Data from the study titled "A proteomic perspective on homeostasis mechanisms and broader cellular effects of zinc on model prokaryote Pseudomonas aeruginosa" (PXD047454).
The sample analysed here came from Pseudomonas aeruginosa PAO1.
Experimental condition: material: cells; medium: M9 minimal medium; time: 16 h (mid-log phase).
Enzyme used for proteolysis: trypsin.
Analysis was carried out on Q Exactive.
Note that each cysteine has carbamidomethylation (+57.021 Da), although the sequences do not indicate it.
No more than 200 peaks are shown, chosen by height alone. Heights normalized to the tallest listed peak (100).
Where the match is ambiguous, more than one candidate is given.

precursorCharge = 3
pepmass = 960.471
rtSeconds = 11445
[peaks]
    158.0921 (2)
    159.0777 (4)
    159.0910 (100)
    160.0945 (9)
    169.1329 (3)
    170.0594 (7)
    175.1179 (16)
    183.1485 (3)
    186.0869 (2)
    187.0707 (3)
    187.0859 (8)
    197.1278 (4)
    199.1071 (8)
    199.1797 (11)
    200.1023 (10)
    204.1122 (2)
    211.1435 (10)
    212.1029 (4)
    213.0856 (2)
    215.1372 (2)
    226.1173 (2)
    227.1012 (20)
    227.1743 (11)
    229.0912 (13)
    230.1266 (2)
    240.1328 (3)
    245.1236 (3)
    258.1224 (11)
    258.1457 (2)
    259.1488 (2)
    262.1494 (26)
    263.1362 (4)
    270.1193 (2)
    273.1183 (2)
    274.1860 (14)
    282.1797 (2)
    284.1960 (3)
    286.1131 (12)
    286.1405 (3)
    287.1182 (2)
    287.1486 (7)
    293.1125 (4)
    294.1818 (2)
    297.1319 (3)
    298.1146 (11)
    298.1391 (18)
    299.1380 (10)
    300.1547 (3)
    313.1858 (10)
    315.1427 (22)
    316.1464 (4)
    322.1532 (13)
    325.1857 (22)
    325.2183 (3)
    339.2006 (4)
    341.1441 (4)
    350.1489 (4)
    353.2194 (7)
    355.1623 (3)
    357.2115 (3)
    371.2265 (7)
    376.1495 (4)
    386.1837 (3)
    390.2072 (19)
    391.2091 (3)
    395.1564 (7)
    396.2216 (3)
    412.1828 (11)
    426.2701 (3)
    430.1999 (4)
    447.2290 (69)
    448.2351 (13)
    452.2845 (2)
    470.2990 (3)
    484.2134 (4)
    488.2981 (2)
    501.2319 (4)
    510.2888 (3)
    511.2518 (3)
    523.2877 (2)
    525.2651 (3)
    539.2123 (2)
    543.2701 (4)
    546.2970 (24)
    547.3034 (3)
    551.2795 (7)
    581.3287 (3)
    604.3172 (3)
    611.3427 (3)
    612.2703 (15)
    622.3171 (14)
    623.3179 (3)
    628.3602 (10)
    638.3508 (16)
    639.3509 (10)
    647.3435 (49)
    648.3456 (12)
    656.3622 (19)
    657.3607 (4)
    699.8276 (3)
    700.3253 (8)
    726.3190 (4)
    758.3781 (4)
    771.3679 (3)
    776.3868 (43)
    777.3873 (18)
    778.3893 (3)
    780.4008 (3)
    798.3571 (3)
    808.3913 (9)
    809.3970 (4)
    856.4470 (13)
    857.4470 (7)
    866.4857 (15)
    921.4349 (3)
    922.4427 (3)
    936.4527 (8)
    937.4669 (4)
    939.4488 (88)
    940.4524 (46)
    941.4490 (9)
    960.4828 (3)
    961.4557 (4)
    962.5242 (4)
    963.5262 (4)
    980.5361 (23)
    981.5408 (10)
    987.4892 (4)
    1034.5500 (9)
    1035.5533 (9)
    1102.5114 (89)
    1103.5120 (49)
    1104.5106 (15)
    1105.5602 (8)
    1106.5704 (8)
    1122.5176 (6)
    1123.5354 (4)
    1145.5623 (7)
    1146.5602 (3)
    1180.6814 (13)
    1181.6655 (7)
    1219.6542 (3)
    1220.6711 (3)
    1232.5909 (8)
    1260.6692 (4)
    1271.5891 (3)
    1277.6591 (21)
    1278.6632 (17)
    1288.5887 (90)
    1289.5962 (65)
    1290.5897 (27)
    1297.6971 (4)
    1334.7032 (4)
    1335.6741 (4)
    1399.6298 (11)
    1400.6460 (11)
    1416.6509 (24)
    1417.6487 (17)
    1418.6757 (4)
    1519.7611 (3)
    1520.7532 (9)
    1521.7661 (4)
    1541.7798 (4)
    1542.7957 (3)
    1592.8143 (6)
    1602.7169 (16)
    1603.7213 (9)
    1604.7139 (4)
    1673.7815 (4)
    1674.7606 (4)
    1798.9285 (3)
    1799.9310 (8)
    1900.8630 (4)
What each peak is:
* 175.1179 = y1 +R
* 262.1494 = y2 +S
* 390.2072 = y3 +Q
* 447.2290 = y4 +G
* 546.2970 = y5 +V
* 647.3435 = y6 +T
* 776.3868 = y7 +E
* 939.4488 = y8 +Y
* 1102.5114 = y9 +Y
* 1288.5887 = y10 +W
* 1416.6509 = y11 +Q
* 1602.7169 = y12 +W
* 227.1743 = b2 +LL
* 284.1960 = b3 +G
* 371.2265 = b4 +S
* 470.2990 = b5 +V
* 656.3622 = b7 +GE
* 866.4857 = b9 +PI
* 980.5361 = b10 +N
* 1277.6591 = b13 +PEA
* 158.0921 = y1-NH3
* 245.1236 = y2-NH3
* 430.1999 = y4-NH3
* 758.3781 = y7-H2O
* 921.4349 = y8-H2O
* 1399.6298 = y11-NH3
* 699.8276 = y11-H2O^2
* 353.2194 = b4-H2O
* 452.2845 = b5-H2O
* 638.3508 = b7-H2O
* 962.5242 = b10-H2O
* 199.1797 = a2
* 628.3602 = a7
* 183.1485 = internal PI-CO
* 186.0869 = internal GQ
* 187.0707 = internal GE
* 199.1071 = internal EP-CO
* 211.1435 = internal PI
* 212.1029 = internal NP
* 227.1012 = internal EP
* 230.1266 = internal AW-CO
* 240.1328 = internal LGS-H2O
* 258.1224 = internal AW
* 258.1457 = internal LGS
* 273.1183 = internal GQS
* 286.1405 = internal VGE
* 287.1486 = internal WQ-CO
* 293.1125 = internal YE
* 298.1391 = internal PEA
* 315.1427 = internal WQ
* 322.1532 = internal WY-CO
* 325.1857 = internal PIN
* 341.1441 = internal NPE
* 350.1489 = internal WY
* 357.2115 = internal LGSV
* 412.1828 = internal NPEA
* 484.2134 = internal PEAW
* 551.2795 = internal PINPE
* 612.2703 = internal PEAWQ
* 622.3171 = internal PINPEA
* 798.3571 = internal PEAWQW
* 159.0910 = imm. W
* 160.0945 = imm. W iso1
* 316.1464 = internal WQ iso1
* 391.2091 = y3 iso1
* 448.2351 = y4 iso1
* 547.3034 = y5 iso1
* 623.3179 = internal PINPEA iso1
* 639.3509 = b7-H2O iso1
* 648.3456 = y6 iso1
* 657.3607 = b7 iso1
* 777.3873 = y7 iso1
* 778.3893 = y7 iso2
* 922.4427 = y8-H2O iso1
* 940.4524 = y8 iso1
* 941.4490 = y8 iso2
* 963.5262 = b10-H2O iso1
* 981.5408 = b10 iso1
* 1103.5120 = y9 iso1
* 1104.5106 = y9 iso2
* 1278.6632 = b13 iso1
* 1289.5962 = y10 iso1
* 1290.5897 = y10 iso2
* 1417.6487 = y11 iso1
* 1603.7213 = y12 iso1
* 1604.7139 = y12 iso2
Hits:
#1 LLGSVGEPINPEAWQWYYETVGQSR (0.99)
Modified residues: none
Calculated mass: 2878.3926 Da
Share of listed intensity explained: 76%
Bond coverage: 19 of 24
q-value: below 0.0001
From protein: Acetyl-coenzyme A synthetase 1 (acsA1, Q9I558)
Location: 382-406
Species: Pseudomonas aeruginosa
Residues the ladder does not order: G6-E7, P8-I9, P11-A13